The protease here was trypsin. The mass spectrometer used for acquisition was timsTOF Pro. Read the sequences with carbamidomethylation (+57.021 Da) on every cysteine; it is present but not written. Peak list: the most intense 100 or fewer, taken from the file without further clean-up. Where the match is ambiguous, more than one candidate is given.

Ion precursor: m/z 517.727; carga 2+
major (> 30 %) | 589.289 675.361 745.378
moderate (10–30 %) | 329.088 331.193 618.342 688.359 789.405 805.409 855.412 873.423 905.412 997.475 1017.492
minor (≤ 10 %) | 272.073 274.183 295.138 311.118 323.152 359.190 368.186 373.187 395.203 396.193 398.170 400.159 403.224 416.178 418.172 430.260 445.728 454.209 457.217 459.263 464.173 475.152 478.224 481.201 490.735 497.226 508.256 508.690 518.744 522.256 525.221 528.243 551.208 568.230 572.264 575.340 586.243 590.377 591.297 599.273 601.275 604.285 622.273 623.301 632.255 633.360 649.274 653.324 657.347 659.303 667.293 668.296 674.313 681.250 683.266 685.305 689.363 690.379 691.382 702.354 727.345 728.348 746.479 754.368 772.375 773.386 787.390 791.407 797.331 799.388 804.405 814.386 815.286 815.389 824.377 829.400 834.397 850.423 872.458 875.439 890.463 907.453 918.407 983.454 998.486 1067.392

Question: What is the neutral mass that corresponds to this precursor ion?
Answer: Take the m/z, subtract 1.00728, multiply what remains by 2, and you get 1033.439 Da.

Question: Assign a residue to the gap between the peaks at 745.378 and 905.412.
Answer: They sit 160.034 apart, and that matches cysteine (C) with carbamidomethylation (residue mass 160.031).

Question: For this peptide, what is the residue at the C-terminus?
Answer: Arginine, written R.

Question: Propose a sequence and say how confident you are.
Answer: ECGVADEVR (prob. 99%)

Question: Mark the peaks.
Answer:
- 272.073: b2-18
- 274.183: y2
- 329.088: b3-18
- 373.187: y7^2
- 403.224: y3
- 572.264: y5-17
- 589.289: y5
- 688.359: y6
- 689.363: y6 isotope
- 745.378: y7
- 905.412: y8